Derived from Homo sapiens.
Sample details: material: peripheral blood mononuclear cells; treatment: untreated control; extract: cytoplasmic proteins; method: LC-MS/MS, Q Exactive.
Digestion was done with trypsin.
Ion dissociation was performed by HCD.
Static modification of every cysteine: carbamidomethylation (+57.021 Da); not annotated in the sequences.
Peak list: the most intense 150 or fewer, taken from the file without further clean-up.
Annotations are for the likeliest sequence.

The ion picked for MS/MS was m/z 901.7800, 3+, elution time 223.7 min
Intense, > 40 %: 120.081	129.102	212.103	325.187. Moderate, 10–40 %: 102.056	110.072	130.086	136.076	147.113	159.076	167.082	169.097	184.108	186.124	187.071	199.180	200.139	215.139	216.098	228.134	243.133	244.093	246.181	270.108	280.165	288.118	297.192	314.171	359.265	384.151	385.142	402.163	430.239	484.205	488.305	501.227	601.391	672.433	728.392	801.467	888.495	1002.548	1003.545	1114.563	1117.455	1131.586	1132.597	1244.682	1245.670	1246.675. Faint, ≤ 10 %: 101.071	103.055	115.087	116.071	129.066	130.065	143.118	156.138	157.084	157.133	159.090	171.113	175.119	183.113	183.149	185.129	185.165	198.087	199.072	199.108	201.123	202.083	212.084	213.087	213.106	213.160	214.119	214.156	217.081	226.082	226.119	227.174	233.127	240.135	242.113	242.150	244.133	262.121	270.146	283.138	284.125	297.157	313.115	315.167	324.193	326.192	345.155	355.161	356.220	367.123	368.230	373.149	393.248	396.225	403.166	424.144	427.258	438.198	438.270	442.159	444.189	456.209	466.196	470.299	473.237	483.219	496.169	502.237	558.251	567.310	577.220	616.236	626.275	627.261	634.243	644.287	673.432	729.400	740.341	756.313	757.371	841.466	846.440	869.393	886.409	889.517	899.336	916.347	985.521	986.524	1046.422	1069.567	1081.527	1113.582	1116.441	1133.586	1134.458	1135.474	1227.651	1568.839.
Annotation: 212.103 = int. PN, 120.081 = imm. F, 129.102 = y1-H2O, 325.187 = int. PNI, 187.071 = b2, 147.113 = y1, 1131.586 = y10, 270.108 = b3-H2O, 501.227 = b5, 1002.548 = y9, 216.098 = int. TN, 159.076 = a2, 384.151 = b4-H2O, 1244.682 = y11, 130.086 = y1-NH3, 402.163 = b4, 488.305 = y4, 243.133 = int. LE, 1132.597 = y10 13C, 359.265 = y3, 246.181 = y2, 184.108 = int. PN-CO, 672.433 = y6, 215.139 = int. LE-CO, 288.118 = b3, 888.495 = y8, 186.124 = int. NV-CO, 601.391 = y5, 1003.545 = y9 13C, 801.467 = y7, 385.142 = b4-NH3, 244.093 = int. EN, 169.097 = int. AP, 1114.563 = y10-NH3, 199.180 = int. IL-CO, 314.171 = int. EAL, 102.056 = imm. E, 1117.455 = b12-NH3, 200.139 = int. NI-CO, 484.205 = b5-NH3, 228.134 = int. NI, 202.083 = int. NS, 185.129 = int. AL, 438.270 = int. PNIL, 483.219 = b5-H2O, 985.521 = y9-NH3, 567.310 = int. PNILE, 396.225 = int. APNI, 213.106 = int. PN 13C, 1046.422 = b11-NH3, 1116.441 = b12-H2O, 356.220 = int. ILE, 185.165 = int. LV-CO, 226.082 = int. EN-H2O, 198.087 = int. TN-H2O, 217.081 = int. SE, 1134.458 = b12, 213.160 = int. LV, 473.237 = a5, 283.138 = int. APN, 1113.582 = y10-H2O, 315.167 = int. TNV, 673.432 = y6 13C, 1568.839 = y14, 326.192 = int. PNI 13C, 403.166 = b4 13C, 916.347 = b10, 899.336 = b10-NH3, 199.072 = int. SE-H2O, 214.119 = int. NV, 157.133 = int. AL-CO, 227.174 = int. IL, 297.157 = int. TNV-H2O, 1227.651 = y11-NH3, 470.299 = y4-H2O, 558.251 = b6, 986.524 = y9-NH3 13C
Candidate peptides:
1) DATNVGDEGGFAPNILENSEALELVK at M+1	good
Mods: none; Elemental formula: C116H184N30O44; Monoisotopic mass: 2701.3083 Da; Intensity explained: 73%; Protein: Gamma-enolase (ENO2, P09104); Species: Homo sapiens; Order taken from the database: D1-A2, D7-G10, F11-A12, P13-I15